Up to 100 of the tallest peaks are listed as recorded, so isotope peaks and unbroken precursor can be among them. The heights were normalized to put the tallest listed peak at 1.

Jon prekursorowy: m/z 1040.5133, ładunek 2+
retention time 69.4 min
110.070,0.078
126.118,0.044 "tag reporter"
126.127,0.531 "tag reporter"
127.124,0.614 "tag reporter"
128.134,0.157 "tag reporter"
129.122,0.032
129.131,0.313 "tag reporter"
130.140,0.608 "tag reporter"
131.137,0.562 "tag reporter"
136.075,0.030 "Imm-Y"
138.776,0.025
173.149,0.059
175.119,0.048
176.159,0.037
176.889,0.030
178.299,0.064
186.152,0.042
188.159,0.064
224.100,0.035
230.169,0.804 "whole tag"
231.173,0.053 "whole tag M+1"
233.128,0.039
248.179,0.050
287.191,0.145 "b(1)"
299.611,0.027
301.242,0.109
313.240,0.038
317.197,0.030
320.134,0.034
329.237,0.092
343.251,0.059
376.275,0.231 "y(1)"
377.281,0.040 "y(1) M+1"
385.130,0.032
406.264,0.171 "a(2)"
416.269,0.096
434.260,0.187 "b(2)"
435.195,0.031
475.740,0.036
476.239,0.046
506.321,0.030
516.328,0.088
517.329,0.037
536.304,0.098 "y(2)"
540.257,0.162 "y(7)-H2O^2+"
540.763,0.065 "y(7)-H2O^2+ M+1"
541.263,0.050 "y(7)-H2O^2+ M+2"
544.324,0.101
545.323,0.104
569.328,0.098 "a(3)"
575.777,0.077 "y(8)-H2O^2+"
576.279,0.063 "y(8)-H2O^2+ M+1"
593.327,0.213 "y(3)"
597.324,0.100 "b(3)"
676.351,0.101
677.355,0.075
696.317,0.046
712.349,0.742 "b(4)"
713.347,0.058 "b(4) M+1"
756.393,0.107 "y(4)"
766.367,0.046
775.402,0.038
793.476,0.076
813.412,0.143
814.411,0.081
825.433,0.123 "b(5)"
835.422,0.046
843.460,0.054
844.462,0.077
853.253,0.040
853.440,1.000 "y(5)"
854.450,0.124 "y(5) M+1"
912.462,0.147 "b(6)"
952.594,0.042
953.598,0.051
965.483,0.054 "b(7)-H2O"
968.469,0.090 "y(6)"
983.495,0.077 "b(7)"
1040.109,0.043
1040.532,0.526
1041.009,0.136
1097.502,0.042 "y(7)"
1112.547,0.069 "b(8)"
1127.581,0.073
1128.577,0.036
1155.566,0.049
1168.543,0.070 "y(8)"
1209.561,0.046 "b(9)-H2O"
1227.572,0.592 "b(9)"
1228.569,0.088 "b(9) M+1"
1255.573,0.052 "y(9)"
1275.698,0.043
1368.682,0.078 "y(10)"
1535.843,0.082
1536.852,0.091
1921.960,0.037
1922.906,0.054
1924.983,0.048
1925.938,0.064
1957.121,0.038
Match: (+229.16)-GFYDLSAEDPYGC(+57.02)K(+229.16) (prob. 99%)
Modified residues: a TMT 6/10/11-plex tag on the N-terminus, carbamidomethylation on C13 and a TMT 6/10/11-plex tag on K14 | Chemical formula: C88[13C]8H140N18[15N]2O29S | Precursor mass error: +4.6 ppm | Share of listed intensity explained: 70% | Cleavages seen: 13 of 13 | Protein: Laminin subunit beta-1 (Lamb1, P02469) | Protein positions: 443-456 | Neutral mass: 2079.012 Da | Termini: one end was not made by the enzyme

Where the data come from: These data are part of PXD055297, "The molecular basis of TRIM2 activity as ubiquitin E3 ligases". Species in the dataset: Homo sapiens and Mus musculus. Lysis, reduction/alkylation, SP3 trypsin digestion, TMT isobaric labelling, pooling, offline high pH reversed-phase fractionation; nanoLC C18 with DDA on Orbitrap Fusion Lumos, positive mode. Recorded for this sample: method: TMT isobaric labelling, high pH reversed-phase fractionation, nanoLC-MS/MS DDA; fraction: fraction 11. Cleavage enzyme: trypsin. Tandem mass spectra were obtained by HCD.